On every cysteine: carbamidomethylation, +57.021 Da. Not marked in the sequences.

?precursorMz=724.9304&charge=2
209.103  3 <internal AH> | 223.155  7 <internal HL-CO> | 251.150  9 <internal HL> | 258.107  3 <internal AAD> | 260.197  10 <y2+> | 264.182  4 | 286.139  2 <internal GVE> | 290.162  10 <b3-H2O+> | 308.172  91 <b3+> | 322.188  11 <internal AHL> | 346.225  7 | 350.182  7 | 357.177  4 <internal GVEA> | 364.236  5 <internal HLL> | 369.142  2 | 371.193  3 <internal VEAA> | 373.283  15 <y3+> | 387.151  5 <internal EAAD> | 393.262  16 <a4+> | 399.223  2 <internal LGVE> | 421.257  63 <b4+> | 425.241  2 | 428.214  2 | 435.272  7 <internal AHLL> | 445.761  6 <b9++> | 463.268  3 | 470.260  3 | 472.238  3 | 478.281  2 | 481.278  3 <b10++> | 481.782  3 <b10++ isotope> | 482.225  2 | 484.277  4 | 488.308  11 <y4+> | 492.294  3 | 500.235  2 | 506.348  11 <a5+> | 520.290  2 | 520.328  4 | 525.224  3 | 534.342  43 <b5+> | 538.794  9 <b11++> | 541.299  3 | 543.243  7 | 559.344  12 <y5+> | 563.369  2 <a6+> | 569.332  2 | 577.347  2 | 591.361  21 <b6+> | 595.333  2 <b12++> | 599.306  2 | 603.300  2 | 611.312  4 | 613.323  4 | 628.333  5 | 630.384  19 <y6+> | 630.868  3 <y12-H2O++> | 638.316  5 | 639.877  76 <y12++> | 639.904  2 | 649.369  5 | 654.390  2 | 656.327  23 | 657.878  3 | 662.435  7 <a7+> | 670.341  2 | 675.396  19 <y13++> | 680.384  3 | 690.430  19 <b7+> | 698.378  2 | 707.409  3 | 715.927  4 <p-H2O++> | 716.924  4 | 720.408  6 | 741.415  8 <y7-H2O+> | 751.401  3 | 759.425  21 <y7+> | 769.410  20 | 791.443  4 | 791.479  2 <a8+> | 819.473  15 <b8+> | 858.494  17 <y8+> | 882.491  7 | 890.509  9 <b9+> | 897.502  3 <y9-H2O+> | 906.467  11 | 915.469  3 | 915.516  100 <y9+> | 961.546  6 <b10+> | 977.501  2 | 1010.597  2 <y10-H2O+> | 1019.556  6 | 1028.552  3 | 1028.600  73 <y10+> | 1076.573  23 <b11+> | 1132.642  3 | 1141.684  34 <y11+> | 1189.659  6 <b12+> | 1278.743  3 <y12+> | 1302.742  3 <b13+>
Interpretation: VAHLLGVEAADLLK [about even, 50%]; or VAHLLGVEAADLIK [about even, 50%]
The sequence fits with Ile and with Leu.
Neutral mass: 1447.846 Da

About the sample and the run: Sample from Adineta vaga. The sample: material: whole animal soluble protein extract. Proteolysis: trypsin. Data acquired on timsTOF Pro.